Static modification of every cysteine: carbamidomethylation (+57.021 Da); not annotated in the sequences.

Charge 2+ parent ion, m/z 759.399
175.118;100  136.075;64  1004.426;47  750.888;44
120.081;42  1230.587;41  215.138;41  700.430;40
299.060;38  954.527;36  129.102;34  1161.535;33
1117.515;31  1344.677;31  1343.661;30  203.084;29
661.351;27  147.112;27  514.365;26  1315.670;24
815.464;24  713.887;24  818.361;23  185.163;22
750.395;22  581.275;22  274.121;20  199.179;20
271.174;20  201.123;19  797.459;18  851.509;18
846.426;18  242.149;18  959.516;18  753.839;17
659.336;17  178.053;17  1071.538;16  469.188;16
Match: MAACLRDGEIILR (99%)
Modifications: only the fixed ones
Chemical formula: C63H112N20O19S2
Monoisotopic mass: 1516.7854 Da
Share of listed intensity explained: 48%
Backbone bonds with an ion: 8 of 12
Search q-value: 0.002
Neutral mass: 1516.783 Da
Order not fixed by the main ion series: M1-A2, C4-R6, G8-E9
Peak assignments: y1+ (175.12), b2+ (203.08), y2-NH3+ (271.17), b3+ (274.12), y4+ (514.37), y6+ (700.43), prec-H2O++ (750.40), prec-NH3++ (750.89), y7+ (815.46), b7+ (818.36), y8-NH3+ (954.53), b9+ (1004.43), b10+ (1117.52), b11+ (1230.59), a12+ (1315.67), b12+ (1343.66)

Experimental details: Seawater sequentially filtered (10, 3, 0.2 µm); 0.2 µm filter proteins extracted, TCA precipitated, SDS-PAGE separated into 20 gel slices, in-gel trypsin digestion; label-free LC-MS/MS on Q Exactive. Sample details: organism: bacterioplankton community (unclassified bacteria); material: seawater, 0.2-3 µm filter fraction (free-living bacteria); setting: coastal North Sea, 1 m depth, spring phytoplankton bloom; time: sampling day 7; time of day: 9 pm (late); fraction: gel slice 19. Digestion of the proteins employed trypsin. Recorded with HCD fragmentation (instrument: Q Exactive).